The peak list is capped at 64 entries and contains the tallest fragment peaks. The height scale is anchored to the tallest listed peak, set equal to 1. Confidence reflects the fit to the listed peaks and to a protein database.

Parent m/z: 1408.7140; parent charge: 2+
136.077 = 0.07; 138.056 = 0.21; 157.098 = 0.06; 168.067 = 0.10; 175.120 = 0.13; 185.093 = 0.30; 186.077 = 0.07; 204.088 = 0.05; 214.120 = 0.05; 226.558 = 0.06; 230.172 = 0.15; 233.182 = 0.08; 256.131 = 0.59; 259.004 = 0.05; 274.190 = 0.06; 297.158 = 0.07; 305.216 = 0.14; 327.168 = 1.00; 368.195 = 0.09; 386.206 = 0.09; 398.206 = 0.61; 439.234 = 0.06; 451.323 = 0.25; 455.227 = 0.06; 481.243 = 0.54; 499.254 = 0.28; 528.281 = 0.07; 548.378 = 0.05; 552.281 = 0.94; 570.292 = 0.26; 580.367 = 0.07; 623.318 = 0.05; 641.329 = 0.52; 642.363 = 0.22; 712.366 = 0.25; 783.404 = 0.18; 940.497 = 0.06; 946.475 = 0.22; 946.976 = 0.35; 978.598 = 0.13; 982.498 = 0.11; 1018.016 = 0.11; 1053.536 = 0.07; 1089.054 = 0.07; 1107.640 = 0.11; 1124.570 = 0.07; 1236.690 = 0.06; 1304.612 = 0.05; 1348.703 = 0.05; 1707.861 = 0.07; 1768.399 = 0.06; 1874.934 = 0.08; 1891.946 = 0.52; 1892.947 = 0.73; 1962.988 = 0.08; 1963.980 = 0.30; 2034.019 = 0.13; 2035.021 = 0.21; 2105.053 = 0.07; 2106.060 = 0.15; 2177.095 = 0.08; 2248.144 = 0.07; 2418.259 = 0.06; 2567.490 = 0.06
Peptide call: [+42.0106]-AAAAATAAAAAAPSGGGGGGEEERLEEK[+304.2071]
Reliability: high, 99%
Formula: C110[13C]7H191N33[15N]2O45
Monoisotopic mass: 2815.3909 Da
Share of listed intensity explained: 76%
Annotation: 157.098 (a2); 185.093 (b2); 214.120 (AAA internal); 256.131 (b3); 305.216 (whole tag); 327.168 (b4); 398.206 (b5); 451.323 (y1); 481.243 (b6-H2O); 499.254 (b6); 528.281 (EERL internal); 552.281 (b7-H2O); 570.292 (b7); 580.367 (y2); 623.318 (b8-H2O); 641.329 (b8); 712.366 (b9); 783.404 (b10); 946.475 (y16(2+)); 946.976 (y16(2+) M+1); 978.598 (y5); 1107.640 (y6); 1236.690 (y7); 1348.703 (y8-NH3); 1707.861 (y14); 1874.934 (y16-NH3); 1891.946 (y16); 1892.947 (y16 M+1); 1962.988 (y17); 2034.019 (y18); 2035.021 (y18 M+1); 2105.053 (y19); 2106.060 (y19 M+1)

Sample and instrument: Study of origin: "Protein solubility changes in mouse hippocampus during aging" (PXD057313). Sample from Mus musculus. Sample conditions: run type: fraction series; material: hippocampus; fraction: 14. Proteins were digested with trypsin. Instrument and fragmentation method: Orbitrap Exploris 480, HCD.